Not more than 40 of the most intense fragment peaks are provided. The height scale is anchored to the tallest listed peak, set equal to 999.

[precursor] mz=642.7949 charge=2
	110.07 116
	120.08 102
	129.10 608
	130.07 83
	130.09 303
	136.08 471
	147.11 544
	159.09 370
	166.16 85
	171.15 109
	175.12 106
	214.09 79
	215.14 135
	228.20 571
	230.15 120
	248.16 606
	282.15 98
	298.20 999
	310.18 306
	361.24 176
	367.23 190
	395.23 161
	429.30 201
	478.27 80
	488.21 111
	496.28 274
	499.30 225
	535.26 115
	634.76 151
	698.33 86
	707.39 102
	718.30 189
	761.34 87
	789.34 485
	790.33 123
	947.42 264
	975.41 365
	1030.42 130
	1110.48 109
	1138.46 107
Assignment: SREDTEAWYK - 98%
Mods: none
Bonds covered: 5 of 9
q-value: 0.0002
From protein: Zgc:92380 (zgc:92380, E7FAL7)
Location: 241-250
Observed mass: 1283.575 Da
Order taken from the database: S1-D4, T5-E6
Peak identities:
129.10 → y1-H2O
147.11 → y1
789.34 → b7
136.08 → imm Y
159.09 → imm W
975.41 → b8
310.18 → y2
130.09 → y1-NH3
947.42 → a8
718.30 → b6
488.21 → b4
761.34 → a7

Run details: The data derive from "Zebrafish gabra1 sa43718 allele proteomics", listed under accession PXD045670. Origin (species): Danio rerio. Sample details: material: whole brain homogenate. The digest was prepared with trypsin. Instrument: Q Exactive.